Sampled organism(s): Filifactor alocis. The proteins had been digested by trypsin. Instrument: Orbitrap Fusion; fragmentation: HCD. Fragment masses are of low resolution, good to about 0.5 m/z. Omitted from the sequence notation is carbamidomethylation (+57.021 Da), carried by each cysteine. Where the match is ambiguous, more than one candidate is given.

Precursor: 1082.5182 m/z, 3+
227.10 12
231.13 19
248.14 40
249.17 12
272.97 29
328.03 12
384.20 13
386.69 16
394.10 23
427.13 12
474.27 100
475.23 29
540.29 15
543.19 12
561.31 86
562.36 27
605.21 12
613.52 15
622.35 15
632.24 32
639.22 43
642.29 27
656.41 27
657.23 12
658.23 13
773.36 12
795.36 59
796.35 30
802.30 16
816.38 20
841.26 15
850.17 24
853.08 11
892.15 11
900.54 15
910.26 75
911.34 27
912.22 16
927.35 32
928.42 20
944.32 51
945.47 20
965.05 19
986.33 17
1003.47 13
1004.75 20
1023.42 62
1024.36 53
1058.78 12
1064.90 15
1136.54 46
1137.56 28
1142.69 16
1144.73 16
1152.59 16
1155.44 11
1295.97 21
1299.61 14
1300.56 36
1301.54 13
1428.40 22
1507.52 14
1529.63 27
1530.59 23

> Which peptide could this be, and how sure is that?
SGQIGNVCQPNSLM(+15.99)TLTEYLLDYASPETK
Reliability: 99%

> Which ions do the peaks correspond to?
y2-NH3 231.13, y2 248.14, b3 272.97, y4 474.27, y4 M+1 475.23, y5-H2O 543.19, y5 561.31, y5 M+1 562.36, y6 632.24, b7-NH3 639.22, b7 656.41, b7 M+1 657.23, y7 795.36, y7 M+1 796.35, b15++ 802.30, b8 816.38, b17-H2O++ 900.54, y8 910.26, y8 M+1 911.34, b9-NH3 927.35, b9-NH3 M+1 928.42, b9 944.32, b9 M+1 945.47, b18-H2O++ 965.05, y9 1023.42, y10 1136.54, y10 M+1 1137.56, y20-H2O++ 1142.69, b11 1155.44, y22++ 1295.97, y11 1299.61, y12 1428.40, y13 1529.63, y13 M+1 1530.59

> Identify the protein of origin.
Iron-only hydrogenase maturation rSAM protein HydG (hydG, D6GSQ0), residues 407 to 435.

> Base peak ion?
The ion y4 gives the peak at m/z 474.27; it corresponds to the last 4 residues (PETK), charge 1+.